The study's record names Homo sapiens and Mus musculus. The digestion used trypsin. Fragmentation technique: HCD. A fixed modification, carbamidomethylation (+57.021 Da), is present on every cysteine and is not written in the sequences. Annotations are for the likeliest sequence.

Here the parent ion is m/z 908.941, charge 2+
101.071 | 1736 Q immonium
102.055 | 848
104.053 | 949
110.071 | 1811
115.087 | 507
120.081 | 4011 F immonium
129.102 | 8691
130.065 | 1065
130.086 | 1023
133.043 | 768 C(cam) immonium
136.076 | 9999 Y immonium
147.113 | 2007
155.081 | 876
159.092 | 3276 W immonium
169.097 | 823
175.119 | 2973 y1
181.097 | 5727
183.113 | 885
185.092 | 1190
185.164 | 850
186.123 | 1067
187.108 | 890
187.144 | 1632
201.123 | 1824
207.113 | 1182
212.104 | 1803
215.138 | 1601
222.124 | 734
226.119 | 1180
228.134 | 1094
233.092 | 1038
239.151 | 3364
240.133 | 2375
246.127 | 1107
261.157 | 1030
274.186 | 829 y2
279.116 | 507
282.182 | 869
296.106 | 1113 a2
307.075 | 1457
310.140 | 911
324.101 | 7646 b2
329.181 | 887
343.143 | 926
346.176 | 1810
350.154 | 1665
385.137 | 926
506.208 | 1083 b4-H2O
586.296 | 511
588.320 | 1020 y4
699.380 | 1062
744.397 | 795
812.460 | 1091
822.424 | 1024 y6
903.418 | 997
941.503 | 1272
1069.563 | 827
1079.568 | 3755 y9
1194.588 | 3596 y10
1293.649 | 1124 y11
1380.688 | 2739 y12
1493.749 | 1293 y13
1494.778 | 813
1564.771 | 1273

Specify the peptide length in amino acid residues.
The peptide has 15 residues.

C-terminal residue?
It is arginine (R).

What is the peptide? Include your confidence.
YCISVDGISSFWQVR, confident

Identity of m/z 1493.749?
The ion observed at m/z 1493.749 is y13. It represents the last 13 residues (ISVDGISSFWQVR), charge 1+.

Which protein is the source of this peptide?
Interferon gamma receptor 1 (Ifngr1, P15261, Mus musculus), residues 221 to 235.

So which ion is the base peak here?
The peak at m/z 136.076 is the ion Y immonium, which here means the immonium ion of tyrosine.

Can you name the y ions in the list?
y1, y2, y4, y6, y9, y10, y11, y12 and y13.